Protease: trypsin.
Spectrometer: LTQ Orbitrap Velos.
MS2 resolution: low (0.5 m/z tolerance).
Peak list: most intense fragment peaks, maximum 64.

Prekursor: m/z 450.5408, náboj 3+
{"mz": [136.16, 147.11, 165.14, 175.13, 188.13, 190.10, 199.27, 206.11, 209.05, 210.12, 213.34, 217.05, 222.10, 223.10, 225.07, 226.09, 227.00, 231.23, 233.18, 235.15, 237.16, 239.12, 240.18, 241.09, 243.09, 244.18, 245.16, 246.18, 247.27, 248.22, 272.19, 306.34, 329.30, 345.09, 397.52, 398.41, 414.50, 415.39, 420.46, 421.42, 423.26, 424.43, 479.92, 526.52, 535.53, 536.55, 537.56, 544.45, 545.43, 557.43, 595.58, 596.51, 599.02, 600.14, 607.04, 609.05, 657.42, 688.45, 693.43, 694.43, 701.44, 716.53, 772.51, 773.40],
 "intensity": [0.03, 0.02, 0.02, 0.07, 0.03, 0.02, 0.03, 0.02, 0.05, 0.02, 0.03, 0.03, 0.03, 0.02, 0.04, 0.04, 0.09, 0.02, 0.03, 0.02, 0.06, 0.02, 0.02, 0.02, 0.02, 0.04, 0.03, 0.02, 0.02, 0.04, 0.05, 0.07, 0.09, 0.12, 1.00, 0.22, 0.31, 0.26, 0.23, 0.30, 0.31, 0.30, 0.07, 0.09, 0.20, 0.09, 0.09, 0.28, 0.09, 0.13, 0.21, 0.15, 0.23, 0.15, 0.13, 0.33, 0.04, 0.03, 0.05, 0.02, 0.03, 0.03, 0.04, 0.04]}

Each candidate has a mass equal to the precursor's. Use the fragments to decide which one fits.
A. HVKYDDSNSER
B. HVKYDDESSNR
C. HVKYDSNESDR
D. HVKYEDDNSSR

HVKYEDDNSSR, option D. Matched b and y ions: 6 for A, 5 for B, 4 for C and 9 for D.

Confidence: very strong, 98%
Peak assignments:
y6: 693.43
y9(2+): 557.43
y10(2+): 607.04
b2: 237.16
b5: 657.42
b5(2+): 329.30
b6: 772.51
y2-H2O: 244.18
a2: 209.05
immonium Y: 136.16
y6+i: 694.43